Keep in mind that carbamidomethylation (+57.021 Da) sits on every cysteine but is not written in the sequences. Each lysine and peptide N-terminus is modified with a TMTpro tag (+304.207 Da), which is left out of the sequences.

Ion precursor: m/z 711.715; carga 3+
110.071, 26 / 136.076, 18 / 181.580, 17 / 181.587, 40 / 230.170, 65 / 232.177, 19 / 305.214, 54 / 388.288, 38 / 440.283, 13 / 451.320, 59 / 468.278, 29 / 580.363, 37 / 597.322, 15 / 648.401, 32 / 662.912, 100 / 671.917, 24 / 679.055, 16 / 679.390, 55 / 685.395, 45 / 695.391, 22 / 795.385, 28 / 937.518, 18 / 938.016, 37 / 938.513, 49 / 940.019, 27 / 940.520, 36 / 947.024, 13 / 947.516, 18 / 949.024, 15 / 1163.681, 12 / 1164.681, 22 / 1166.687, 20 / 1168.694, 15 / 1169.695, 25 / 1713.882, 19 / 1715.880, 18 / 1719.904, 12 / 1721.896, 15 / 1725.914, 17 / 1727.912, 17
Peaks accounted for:
m/z 136.076: Imm-Y
m/z 305.214: tag ion
m/z 440.283: a1
m/z 451.320: y1
m/z 468.278: b1
m/z 580.363: y2
m/z 597.322: b2
m/z 679.055: prec-H3PO4 3+
m/z 695.391: y3
m/z 795.385: b4-H3PO4
Interpretation: YEDT(+79.97)LKDEK
Match confidence: firm
PTMs: phosphorylation on T4 | Intensity explained: 25% | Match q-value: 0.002 | From protein: RNA-binding protein, putative (PF3D7_0723900, Q8IBL4) | Measured neutral mass: 2132.123 Da | Order not fixed by the main ion series: D3-K6

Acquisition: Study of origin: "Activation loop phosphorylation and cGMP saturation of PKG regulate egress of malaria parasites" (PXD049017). The sample was obtained from Plasmodium falciparum 3D7. The sample: strain: 3D7; material: schizonts; treatment: compound 2 for 2 h then washout for 15 min; extract: phosphopeptides (SMOAC TiO2 and Fe-NTA), high pH reversed-phase fraction; tmt mix: PKG-GFP control, pkg T695A and pkg T695E lines (rapamycin treated), 3 biological x 2 technical replicates; fraction: 4. Protease used: trypsin. Instrument = Orbitrap Eclipse; fragmentation = HCD.